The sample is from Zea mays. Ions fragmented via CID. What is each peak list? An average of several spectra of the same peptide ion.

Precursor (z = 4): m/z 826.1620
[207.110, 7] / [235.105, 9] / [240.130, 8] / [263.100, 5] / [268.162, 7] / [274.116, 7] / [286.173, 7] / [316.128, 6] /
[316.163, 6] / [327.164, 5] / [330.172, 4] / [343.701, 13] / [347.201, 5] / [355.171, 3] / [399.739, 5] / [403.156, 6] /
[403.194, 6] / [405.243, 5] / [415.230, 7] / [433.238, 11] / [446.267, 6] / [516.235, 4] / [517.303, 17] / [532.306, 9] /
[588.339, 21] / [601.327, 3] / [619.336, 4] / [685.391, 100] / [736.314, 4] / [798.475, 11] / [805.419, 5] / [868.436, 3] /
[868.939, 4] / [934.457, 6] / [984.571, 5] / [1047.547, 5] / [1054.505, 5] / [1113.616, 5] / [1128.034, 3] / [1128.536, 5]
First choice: VVSFVSWELFDEQSDEYKESVLPAAVTAR
Match probability: 99%
Mods: none | Theoretical neutral mass: 3300.6190 Da | Matched intensity: 90% | Protein's organism: Zea mays | Residues the ladder does not order: V1-S3, D11-Q13, S14-K18, S20-V21, T27-R29
Peaks accounted for:
  685.391 y7
  588.339 y6
  517.303 y5
  433.238 b4
  798.475 y8
  235.105 internal-SF
  532.306 b5
  240.130 internal-PAA
  286.173 b3
  207.110 internal-SF-CO
  268.162 b3-H2O
  415.230 b4-H2O
  274.116 internal-SW
  446.267 y4
  316.128 internal-WE
  403.156 internal-SWE
  934.457 b8
  1054.505 y19++
  1128.536 y20++ isotope
  347.201 y3
  984.571 y10
  1047.547 b9
  805.419 b7
  405.243 a4
  399.739 y8++
  263.100 internal-FD
  1113.616 y11
  868.939 y16++ isotope
  330.172 y3-NH3
  516.235 internal-SWEL
  619.336 b6
  601.327 b6-H2O
  868.436 y16++
  1128.034 y20++